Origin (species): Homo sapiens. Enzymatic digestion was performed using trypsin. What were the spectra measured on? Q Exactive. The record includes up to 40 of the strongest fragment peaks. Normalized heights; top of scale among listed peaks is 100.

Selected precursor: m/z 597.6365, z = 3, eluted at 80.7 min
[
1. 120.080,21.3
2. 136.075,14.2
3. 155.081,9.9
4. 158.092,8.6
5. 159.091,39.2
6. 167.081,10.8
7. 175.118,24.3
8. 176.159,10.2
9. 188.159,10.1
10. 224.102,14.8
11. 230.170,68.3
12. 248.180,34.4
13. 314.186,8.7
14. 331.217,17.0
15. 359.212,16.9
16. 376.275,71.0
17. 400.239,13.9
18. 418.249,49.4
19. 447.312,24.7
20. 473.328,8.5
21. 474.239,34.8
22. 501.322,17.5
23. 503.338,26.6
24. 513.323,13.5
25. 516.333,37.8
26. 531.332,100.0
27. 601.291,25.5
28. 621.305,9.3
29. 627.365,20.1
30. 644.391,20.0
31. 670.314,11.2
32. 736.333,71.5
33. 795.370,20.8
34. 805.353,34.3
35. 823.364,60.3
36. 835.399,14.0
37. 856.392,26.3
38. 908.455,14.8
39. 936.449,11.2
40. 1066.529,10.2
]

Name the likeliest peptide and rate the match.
{"(tmt)-EDFDSLLQS(ph)AK(tmt)": 0.99}

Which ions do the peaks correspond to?
376.28	y(1)
447.31	y(2)
359.21	b(1)
474.24	b(2)
621.31	b(3)
736.33	b(4)
823.36	b(5)
936.45	b(6)
516.33	y(3)-H3PO4
644.39	y(4)-H3PO4
805.35	b(5)-H2O
331.22	a(1)
795.37	a(5)
908.46	a(6)
120.08	imm F
230.17	tag ion

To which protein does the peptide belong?
Amino acid transporter heavy chain SLC3A2 (SLC3A2, P08195), residues 288 to 298.

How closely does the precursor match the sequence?
The mass error is -1.6 ppm, as the calculated m/z is 597.6374.

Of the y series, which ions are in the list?
y1 and y2.